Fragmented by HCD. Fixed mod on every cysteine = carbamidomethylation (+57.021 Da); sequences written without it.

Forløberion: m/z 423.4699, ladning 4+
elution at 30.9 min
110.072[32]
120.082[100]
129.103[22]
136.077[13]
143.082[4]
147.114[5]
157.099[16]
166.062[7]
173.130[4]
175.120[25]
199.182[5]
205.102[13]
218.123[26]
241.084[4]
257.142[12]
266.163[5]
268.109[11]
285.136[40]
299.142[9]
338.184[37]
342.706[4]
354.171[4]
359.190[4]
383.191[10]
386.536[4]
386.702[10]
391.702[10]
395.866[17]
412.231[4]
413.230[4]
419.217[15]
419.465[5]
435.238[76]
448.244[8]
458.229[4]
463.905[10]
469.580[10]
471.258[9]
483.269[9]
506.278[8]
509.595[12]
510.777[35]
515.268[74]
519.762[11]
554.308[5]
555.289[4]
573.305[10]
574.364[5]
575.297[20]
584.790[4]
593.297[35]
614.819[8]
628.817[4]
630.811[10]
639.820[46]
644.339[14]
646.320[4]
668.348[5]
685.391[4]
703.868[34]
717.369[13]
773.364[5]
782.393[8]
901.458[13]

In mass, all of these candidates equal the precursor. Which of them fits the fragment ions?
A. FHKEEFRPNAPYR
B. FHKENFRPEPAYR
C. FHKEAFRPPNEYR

A, which is FHKEEFRPNAPYR. Matched b and y ion counts: 18 for A, 12 for B and 9 for C.

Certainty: 99%
Assigned peaks: {"110.072": "imm H", "120.082": "imm F", "136.077": "imm Y", "175.120": "y1", "218.123": "y3++", "257.142": "a2", "266.163": "HK internal", "285.136": "b2", "338.184": "y2", "359.190": "y6++", "386.702": "y12++++", "395.866": "b9+++", "413.230": "b3", "419.217": "precursor-NH3++++", "419.465": "precursor-NH3++++ 13C", "435.238": "y3", "469.580": "y11+++", "506.278": "y4", "510.777": "y8++", "515.268": "y12+++", "575.297": "y9++", "584.790": "b9-NH3++", "593.297": "b9++", "628.817": "b10++", "630.811": "y10-H2O++", "639.820": "y10++", "703.868": "y11++", "717.369": "y6"}